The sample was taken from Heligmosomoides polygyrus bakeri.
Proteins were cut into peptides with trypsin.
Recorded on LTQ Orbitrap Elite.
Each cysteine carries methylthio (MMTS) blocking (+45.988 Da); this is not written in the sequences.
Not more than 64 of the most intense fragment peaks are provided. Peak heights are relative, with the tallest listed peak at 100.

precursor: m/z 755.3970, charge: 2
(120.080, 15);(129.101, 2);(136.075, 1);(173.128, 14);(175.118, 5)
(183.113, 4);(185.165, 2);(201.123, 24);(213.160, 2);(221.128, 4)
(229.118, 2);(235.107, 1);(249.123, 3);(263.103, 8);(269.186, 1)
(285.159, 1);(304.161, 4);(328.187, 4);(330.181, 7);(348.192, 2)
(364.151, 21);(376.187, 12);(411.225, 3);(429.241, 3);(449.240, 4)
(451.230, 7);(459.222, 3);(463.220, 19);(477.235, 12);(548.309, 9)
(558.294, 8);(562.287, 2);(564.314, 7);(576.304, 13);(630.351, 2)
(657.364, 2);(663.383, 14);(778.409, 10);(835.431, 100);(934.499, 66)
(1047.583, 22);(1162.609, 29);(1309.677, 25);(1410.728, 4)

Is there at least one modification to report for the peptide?
No, none to report.

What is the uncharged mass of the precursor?
Neutral mass = 2 × (m/z − 1.00728) = 1508.779 Da.

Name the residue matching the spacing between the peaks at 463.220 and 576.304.
That is a gap of 113.084, so it matches leucine or isoleucine (L/I) (residue mass 113.084).

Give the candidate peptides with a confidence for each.
VTFDLVGDVLFER [90%]

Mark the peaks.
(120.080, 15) [Imm-F];(129.101, 2) [none];(136.075, 1) [none];(173.128, 14) [a2];(175.118, 5) [y1]
(183.113, 4) [b2-H2O];(185.165, 2) [LV-CO internal];(201.123, 24) [b2];(213.160, 2) [LV internal];(221.128, 4) [TF-CO internal]
(229.118, 2) [DL internal];(235.107, 1) [FD-CO internal];(249.123, 3) [TF internal];(263.103, 8) [FD internal];(269.186, 1) [none]
(285.159, 1) [none];(304.161, 4) [y2];(328.187, 4) [DLV internal];(330.181, 7) [b3-H2O];(348.192, 2) [b3]
(364.151, 21) [TFD internal];(376.187, 12) [FDL internal];(411.225, 3) [none];(429.241, 3) [none];(449.240, 4) [none]
(451.230, 7) [y3];(459.222, 3) [none];(463.220, 19) [b4];(477.235, 12) [TFDL internal];(548.309, 9) [a5]
(558.294, 8) [b5-H2O];(562.287, 2) [none];(564.314, 7) [y4];(576.304, 13) [b5];(630.351, 2) [none]
(657.364, 2) [b6-H2O];(663.383, 14) [y5];(778.409, 10) [y6];(835.431, 100) [y7];(934.499, 66) [y8]
(1047.583, 22) [y9];(1162.609, 29) [y10];(1309.677, 25) [y11];(1410.728, 4) [y12]

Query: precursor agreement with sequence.
The calculated m/z comes out at 755.4010, for an error of -5.3 ppm.